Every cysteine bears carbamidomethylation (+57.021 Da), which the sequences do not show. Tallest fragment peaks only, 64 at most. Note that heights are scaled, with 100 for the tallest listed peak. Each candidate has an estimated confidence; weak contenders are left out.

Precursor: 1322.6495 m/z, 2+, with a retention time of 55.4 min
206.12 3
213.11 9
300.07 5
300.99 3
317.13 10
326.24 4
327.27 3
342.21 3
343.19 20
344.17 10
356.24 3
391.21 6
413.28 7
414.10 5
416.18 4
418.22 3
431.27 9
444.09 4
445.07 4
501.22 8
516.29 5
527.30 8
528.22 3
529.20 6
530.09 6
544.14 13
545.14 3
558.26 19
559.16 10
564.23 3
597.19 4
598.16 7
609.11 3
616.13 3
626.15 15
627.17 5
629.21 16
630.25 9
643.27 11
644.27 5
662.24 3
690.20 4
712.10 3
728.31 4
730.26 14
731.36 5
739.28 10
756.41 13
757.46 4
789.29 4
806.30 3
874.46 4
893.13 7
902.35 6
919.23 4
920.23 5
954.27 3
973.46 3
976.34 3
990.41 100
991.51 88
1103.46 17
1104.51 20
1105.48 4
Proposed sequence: IVMGQNLYGYDWTLPYTAGGTPAR
Confidence: 0.99
Mods: none; Molecular formula: C121H178N30O35S; Mass error: +2.0 ppm; Intensity explained: 50%; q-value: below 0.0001
Identified fragments: 343.19 = y3 | 444.09 = y4 | 501.22 = y5 | 558.26 = y6 | 629.21 = y7 | 730.26 = y8 | 990.41 = y10 | 1103.46 = y11 | 213.11 = b2 | 344.17 = b3 | 529.20 = b5 | 643.27 = b6 | 756.41 = b7 | 976.34 = b9 | 973.46 = y10-NH3 | 626.15 = b6-NH3 | 739.28 = b7-NH3 | 902.35 = b8-NH3 | 728.31 = a7 | 627.17 = b6-NH3 iso1 | 644.27 = b6 iso1 | 731.36 = y8 iso1 | 757.46 = b7 iso1

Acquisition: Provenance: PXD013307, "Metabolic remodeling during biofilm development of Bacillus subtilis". organism=Bacillus subtilis subsp. subtilis NCIB 3610 = ATCC 6051 = DSM 10. Conditions of this sample: strain: NCIB 3610; material: pellicle biofilm cells; time: 28 h. Digested with trypsin. Fragmentation was done with HCD. Fragment tolerance: 0.5 m/z.